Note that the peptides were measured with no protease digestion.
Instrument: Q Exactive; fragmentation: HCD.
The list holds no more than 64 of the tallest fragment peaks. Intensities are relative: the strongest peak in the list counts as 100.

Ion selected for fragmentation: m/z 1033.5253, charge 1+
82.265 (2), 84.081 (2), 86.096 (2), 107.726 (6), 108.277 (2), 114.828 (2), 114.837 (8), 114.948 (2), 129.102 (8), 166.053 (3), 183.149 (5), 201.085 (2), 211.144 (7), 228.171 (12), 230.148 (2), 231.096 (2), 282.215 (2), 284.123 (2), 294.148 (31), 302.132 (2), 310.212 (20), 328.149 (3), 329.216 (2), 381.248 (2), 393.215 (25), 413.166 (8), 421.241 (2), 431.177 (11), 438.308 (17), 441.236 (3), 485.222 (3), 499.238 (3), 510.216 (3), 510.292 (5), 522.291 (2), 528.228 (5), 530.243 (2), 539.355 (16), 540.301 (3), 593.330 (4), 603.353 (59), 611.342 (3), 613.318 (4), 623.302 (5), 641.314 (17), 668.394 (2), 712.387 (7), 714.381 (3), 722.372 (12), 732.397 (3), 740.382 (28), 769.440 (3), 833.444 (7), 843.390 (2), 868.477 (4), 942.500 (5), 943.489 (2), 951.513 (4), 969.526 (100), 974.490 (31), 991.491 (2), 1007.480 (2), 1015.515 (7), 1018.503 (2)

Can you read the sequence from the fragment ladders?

The precursor m/z of 1033.5253 at charge 1+ translates to a neutral mass of 1032.518 Da.

We read the y series from the C-terminus, starting from water plus a proton (19.018):
y1 166.053: +147.035 = M(+15.99)
y2 294.148: +128.095 = K
y3 393.215: +99.067 = V
y5 603.353: +210.138 = a gap, perhaps L/I + P
y6 732.397: +129.044 = E
y7 833.444: +101.047 = T
Mass difference, last y ion to MH+: 200.08 = a gap, perhaps A + E, or C + P

b series from the N-terminal end, starting value H+ (1.007):
b2 201.085: +200.078 = a gap, perhaps A + E, or C + P
b3 302.132: +101.047 = T
b4 431.177: +129.045 = E
b5 528.228: +97.051 = P
b6 641.314: +113.086 = L/I
b7 740.382: +99.068 = V
b8 868.477: +128.095 = K
Subtracting water and the last b ion from MH+: 147.04 = M(+15.99)

Putting the steps together: <200.078>TEPLVKM[+15.9949]. This is not a full sequence. Mass does not tell L from I, so L stands for either.

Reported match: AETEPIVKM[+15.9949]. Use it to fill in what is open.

Gap 200.078 -> AE (200.080)
Its calculated mass is 1032.516 Da, and the precursor gives 1032.518.

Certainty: 0.99
What each peak is: 84.081 Imm-K-17, 86.096 Imm-L/I, 166.053 y1, 183.149 internal PI-28, 201.085 b2, 211.144 internal PI, 228.171 internal VK, 230.148 y2-64, 231.096 internal ET, 294.148 y2, 302.132 b3, 310.212 internal PIV, 328.149 internal TEP, 329.216 y3-64, 393.215 y3, 413.166 b4-18, 431.177 b4, 438.308 internal PIVK, 441.236 internal TEPI, 510.216 b5-18, 528.228 b5, 539.355 y5-64, 603.353 y5, 613.318 a6, 623.302 b6-18, 641.314 b6, 668.394 y6-64, 712.387 a7, 714.381 y6-18, 722.372 b7-18, 732.397 y6, 740.382 b7, 769.440 y7-64, 833.444 y7, 868.477 b8, 969.526 precursor-64, 1015.515 precursor-18